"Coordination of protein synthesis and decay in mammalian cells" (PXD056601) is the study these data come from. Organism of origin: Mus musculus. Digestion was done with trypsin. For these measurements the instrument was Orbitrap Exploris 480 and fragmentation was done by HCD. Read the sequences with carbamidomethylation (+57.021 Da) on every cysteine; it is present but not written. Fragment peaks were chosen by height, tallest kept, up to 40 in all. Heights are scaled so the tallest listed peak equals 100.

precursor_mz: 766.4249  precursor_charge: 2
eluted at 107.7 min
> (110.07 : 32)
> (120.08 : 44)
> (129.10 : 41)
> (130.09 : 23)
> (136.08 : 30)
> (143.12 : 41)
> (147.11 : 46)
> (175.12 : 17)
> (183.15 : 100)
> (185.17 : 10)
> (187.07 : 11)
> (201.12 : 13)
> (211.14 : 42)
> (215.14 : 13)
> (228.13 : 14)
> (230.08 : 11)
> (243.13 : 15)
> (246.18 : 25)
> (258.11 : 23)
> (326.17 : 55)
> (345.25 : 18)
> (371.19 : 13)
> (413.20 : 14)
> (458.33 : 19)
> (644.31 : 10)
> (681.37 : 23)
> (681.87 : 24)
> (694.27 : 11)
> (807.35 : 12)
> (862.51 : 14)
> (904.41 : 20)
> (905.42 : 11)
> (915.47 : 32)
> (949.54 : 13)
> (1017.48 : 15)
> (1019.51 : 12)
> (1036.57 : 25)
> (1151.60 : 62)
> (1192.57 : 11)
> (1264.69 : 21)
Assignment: GIPLDSSSSMVIVVK
ID confidence: secure
Mods: none
Elemental formula: C67H118N16O22S
Monoisotopic mass: 1530.8327 Da
Error: +1.6 ppm
Explained intensity: 47%
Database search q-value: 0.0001
From protein: Myoferlin (Myof, B9EK95)
Order not shown by the fragments: G1-I2, S8-V11
Assigned peaks:
129.10	y1-H2O
130.09	y1-NH3
143.12	a2
147.11	y1
246.18	y2
326.17	internal PLD
345.25	y3
413.20	internal PLDS
458.33	y4
681.37	y13^2+
681.87	y13^2+ 13C
862.51	y8
949.54	y9
1036.57	y10
1151.60	y11
1264.69	y12